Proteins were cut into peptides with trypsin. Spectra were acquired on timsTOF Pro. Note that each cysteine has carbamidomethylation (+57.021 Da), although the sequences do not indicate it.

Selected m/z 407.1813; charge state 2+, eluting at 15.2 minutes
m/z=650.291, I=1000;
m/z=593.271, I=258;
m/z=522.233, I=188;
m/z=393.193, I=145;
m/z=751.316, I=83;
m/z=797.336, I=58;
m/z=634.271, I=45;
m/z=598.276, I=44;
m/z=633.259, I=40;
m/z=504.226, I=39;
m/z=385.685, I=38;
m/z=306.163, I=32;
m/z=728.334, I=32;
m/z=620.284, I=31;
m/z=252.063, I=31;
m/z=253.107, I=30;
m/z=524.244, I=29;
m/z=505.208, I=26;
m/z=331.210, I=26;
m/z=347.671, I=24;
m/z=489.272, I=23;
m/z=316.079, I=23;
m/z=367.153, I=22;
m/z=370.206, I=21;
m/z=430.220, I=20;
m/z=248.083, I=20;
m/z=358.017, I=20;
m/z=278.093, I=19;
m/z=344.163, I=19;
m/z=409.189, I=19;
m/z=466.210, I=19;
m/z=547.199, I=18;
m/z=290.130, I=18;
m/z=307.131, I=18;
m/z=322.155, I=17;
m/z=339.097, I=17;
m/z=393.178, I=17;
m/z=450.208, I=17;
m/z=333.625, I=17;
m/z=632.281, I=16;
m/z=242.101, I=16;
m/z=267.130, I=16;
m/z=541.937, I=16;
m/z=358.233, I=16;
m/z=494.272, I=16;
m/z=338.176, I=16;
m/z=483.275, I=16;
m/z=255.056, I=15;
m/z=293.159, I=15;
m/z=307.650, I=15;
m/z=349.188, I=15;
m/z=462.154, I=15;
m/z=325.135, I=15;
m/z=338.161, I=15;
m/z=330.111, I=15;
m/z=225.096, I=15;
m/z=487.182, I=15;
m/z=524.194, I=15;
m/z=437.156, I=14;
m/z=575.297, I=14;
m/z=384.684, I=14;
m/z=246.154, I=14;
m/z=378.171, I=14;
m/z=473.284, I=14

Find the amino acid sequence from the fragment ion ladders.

Since the precursor at m/z 407.1813 has charge 2+, its neutral mass is 812.348 Da.

y fragments, read from the C-terminus, starting with one water and one proton (19.018):
y2 306.163: +287.145 = a gap that may be M + R, or T + W (this step gives no order)
y3 393.193: +87.030 = S
y4 522.233: +129.040 = E
y5 593.271: +71.038 = A
y6 650.291: +57.020 = G
Gap from the last y ion to MH+: 163.06 = Y

Together the steps give YGAES<287.145>, with each open stretch written as its mass.

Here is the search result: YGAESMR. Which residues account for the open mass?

MR accounts for the 287.145 gap (calc. 287.142).
The whole peptide comes to 812.349 Da, against 812.348 measured.

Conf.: 0.99
Peak labels:
253.11 → y4-17^2+
306.16 → y2
393.19 → y3
504.23 → y4-18
505.21 → y4-17
522.23 → y4
593.27 → y5
632.28 → y6-18
633.26 → y6-17
650.29 → y6